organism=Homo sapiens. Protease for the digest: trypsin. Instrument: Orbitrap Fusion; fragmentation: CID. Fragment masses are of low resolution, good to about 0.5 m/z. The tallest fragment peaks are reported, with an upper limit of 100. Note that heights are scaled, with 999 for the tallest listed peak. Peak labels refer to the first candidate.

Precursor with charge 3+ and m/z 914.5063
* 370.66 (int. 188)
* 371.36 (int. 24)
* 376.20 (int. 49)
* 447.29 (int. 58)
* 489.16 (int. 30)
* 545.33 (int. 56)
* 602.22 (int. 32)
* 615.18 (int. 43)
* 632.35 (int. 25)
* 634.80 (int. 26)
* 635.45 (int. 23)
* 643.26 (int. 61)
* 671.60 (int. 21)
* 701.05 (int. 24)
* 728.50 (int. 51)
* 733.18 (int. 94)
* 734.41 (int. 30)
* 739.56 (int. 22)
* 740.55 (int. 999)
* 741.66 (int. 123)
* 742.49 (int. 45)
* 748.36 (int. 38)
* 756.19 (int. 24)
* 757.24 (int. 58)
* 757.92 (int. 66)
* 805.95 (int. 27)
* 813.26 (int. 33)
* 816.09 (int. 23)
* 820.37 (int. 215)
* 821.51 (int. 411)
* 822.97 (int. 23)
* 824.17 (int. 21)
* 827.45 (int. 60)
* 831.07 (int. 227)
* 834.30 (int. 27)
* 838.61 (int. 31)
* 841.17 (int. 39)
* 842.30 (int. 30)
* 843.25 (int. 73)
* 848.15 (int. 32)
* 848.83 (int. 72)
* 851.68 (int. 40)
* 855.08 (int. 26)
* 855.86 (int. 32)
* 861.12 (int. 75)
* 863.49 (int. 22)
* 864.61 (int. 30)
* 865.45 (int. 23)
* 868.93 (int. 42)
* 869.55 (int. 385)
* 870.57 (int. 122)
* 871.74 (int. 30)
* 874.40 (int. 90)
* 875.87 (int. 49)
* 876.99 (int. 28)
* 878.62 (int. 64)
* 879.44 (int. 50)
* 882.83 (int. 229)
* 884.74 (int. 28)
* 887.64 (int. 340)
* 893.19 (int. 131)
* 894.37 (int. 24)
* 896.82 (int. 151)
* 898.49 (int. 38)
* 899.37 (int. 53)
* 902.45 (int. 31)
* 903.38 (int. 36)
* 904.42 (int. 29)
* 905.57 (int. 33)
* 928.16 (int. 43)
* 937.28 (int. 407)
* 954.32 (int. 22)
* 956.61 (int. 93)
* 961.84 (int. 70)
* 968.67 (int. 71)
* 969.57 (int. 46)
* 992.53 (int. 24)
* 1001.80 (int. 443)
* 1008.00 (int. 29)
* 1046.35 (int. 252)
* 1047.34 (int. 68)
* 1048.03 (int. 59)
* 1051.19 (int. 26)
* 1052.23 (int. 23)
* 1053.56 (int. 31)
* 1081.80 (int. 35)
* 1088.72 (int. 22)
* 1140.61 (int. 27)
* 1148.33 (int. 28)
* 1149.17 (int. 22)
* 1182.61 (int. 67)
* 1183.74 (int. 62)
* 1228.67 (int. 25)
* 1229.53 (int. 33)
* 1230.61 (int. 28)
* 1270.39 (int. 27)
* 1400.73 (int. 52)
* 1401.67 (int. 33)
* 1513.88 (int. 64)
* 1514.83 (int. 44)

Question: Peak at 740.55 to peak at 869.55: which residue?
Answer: The difference is 129.00, which corresponds to glutamate (E), residue mass 129.04.

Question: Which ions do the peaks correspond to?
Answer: y5^2 at 370.66, y1 at 376.20, y2 at 447.29, b3 at 545.33, b4 at 632.35, y18^3 or b5 at 733.18, y5 at 740.55, y5 M+1 at 741.66, b6 at 820.37, b13^2 at 831.07, y6 at 869.55, y6 M+1 at 870.57, b14^2 at 887.64, b15^2 at 937.28, y7 at 968.67, y7 M+1 at 969.57, b16^2 at 1001.80, b8 at 1046.35, b8 M+1 at 1047.34, y8 at 1081.80, y9 at 1228.67, b11 at 1400.73, b11 M+1 at 1401.67, b12 at 1513.88, b12 M+1 at 1514.83

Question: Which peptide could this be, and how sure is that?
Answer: (+229.16)-SVESTSPEPSK(+42.01)IM(+15.99)LVEPPVAK(+229.16)
Certainty: 0.99
Not ruled out: none in contention

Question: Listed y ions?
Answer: y1, y2, y5, y6, y7, y8 and y9.

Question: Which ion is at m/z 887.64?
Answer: The peak at m/z 887.64 is assigned to b14^2, which represents the first 14 residues (SVESTSPEPSKIML), charge 2+.

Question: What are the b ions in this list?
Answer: b3, b4, b6, b8, b11, b12, b13, b14, b15 and b16.